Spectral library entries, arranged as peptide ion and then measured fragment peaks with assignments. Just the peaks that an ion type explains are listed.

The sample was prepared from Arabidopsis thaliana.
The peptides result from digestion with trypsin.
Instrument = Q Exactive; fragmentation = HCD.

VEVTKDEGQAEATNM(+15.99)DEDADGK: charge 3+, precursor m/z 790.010
173.093	8	AT internal
201.088	13	AE internal
201.124	61	a2
204.135	37	y2
229.119	100	b2
230.151	7	TK internal
272.125	5	AEA internal
319.162	20	y3
328.188	14	b3
390.200	18	y4
429.235	9	b4
448.670	5	y8^2
493.745	11	b9^2
505.227	18	y5
505.692	10	y9^2
529.266	12	b10^2
556.216	10	y10^2
582.730	10	y11-H2O^2
591.736	5	y11^2
593.785	11	b11^2
616.255	5	y6-H2O
634.270	16	y6
672.359	6	b6
749.298	36	y7
801.400	11	b7
832.330	8	y8-CH4SO
858.422	6	b8
896.333	22	y8
946.373	14	y9-CH4SO
986.483	21	b9
993.355	7	y9-NH3
1010.377	37	y9
1020.929	5	y19^2
1047.424	14	y10-CH4SO
1057.522	19	b10
1061.452	5	y20-H2O^2
1061.948	8	y20-NH3^2
1070.459	11	y20^2
1094.404	6	y10-NH3
1111.425	37	y10
1118.464	12	y11-CH4SO
1164.450	6	y11-H2O
1165.447	8	y11-H2O M+1
1182.463	26	y11
1186.566	12	b11
1257.602	7	b12
1293.494	5	y12-H2O
1311.507	9	y12
1382.543	5	y13
Reliability: confident

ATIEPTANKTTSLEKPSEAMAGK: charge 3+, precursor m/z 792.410
173.092	15	b2
187.144	9	TI-CO internal
204.133	3	y2
215.139	8	TI internal
243.133	15	IE internal
268.165	52	b3-H2O
275.171	11	y3
286.175	12	b3
344.183	3	TIE internal
387.222	4	a4
395.690	3	y8^2
397.207	3	b4-H2O
406.210	4	y4
415.217	9	b4
477.249	4	y5
512.281	4	PTANK internal
693.320	3	y7
697.351	4	y20^3
790.375	36	y8
846.436	4	y16^2
918.471	9	y9
932.474	5	y18^2
932.972	8	y18^2 M+1
971.991	13	y19-H2O^2
981.003	100	y19^2
1036.518	13	y20-H2O^2
1045.524	14	y20^2
1047.514	8	y10
1102.068	8	y21^2
1348.678	4	y13
1449.728	3	y14
Reliability: confident